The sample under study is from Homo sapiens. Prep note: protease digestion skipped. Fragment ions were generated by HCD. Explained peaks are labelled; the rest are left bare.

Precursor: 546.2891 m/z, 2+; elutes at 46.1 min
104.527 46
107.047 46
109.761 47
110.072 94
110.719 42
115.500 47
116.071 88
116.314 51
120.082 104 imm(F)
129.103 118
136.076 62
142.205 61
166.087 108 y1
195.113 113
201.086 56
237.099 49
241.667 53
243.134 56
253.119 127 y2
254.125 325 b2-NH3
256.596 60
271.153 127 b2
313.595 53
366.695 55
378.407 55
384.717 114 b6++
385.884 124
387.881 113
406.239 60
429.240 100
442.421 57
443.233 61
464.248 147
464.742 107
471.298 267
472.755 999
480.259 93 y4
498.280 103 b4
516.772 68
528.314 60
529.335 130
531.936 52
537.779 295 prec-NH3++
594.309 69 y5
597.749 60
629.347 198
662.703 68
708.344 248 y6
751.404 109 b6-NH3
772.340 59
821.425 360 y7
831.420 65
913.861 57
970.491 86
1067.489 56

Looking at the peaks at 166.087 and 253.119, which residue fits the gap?
The two peaks differ by 87.032; this matches serine (S), residue mass 87.032.

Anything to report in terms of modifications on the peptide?
No reportable modification.

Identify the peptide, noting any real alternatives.
NRLNNRASF
Confidence: 99%

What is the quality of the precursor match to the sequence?
Calc. m/z 546.2889, error +0.4 ppm.